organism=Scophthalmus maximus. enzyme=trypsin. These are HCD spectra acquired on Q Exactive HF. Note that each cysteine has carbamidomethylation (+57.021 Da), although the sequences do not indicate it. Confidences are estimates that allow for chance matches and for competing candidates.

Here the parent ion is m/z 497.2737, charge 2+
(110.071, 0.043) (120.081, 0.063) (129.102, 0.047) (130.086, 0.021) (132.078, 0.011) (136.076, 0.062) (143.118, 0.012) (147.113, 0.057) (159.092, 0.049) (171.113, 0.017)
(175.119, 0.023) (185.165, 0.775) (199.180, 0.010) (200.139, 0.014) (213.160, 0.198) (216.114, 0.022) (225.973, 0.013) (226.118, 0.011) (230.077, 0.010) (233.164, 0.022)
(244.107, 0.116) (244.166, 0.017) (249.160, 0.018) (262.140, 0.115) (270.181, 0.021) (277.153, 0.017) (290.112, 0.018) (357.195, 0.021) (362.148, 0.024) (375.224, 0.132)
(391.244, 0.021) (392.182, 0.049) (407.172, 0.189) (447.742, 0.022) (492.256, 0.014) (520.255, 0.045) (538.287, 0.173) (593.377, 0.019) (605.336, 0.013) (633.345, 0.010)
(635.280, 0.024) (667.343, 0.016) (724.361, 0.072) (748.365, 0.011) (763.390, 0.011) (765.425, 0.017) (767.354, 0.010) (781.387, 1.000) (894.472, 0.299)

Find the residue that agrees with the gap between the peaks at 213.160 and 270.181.
The step is 57.021; glycine (G) has residue mass 57.021 and matches it.

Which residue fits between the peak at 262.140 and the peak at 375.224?
Measured gap 113.084 versus residue mass 113.084: a match to leucine or isoleucine (L/I).

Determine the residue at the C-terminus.
K (lysine).

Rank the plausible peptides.
VLGWYLDK
Confidence in the match: near certain, 99%

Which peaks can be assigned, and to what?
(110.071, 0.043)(?) (120.081, 0.063)(?) (129.102, 0.047)(y1-H2O) (130.086, 0.021)(y1-NH3) (132.078, 0.011)(?) (136.076, 0.062)(imm. Y) (143.118, 0.012)(LG-CO internal) (147.113, 0.057)(y1) (159.092, 0.049)(imm. W) (171.113, 0.017)(LG internal)
(175.119, 0.023)(?) (185.165, 0.775)(a2) (199.180, 0.010)(?) (200.139, 0.014)(?) (213.160, 0.198)(b2) (216.114, 0.022)(GW-CO internal) (225.973, 0.013)(?) (226.118, 0.011)(?) (230.077, 0.010)(?) (233.164, 0.022)(?)
(244.107, 0.116)(GW internal) (244.166, 0.017)(?) (249.160, 0.018)(YL-CO internal) (262.140, 0.115)(y2) (270.181, 0.021)(b3) (277.153, 0.017)(YL internal) (290.112, 0.018)(?) (357.195, 0.021)(LGW internal) (362.148, 0.024)(?) (375.224, 0.132)(y3)
(391.244, 0.021)(?) (392.182, 0.049)(YLD internal) (407.172, 0.189)(GWY internal) (447.742, 0.022)(y7++) (492.256, 0.014)(?) (520.255, 0.045)(LGWY internal) (538.287, 0.173)(y4) (593.377, 0.019)(?) (605.336, 0.013)(?) (633.345, 0.010)(?)
(635.280, 0.024)(?) (667.343, 0.016)(?) (724.361, 0.072)(y5) (748.365, 0.011)(?) (763.390, 0.011)(?) (765.425, 0.017)(?) (767.354, 0.010)(?) (781.387, 1.000)(y6) (894.472, 0.299)(y7)

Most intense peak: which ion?
m/z: 781.387 | Ion: y6 | Description: the last 6 residues (GWYLDK), charge 1+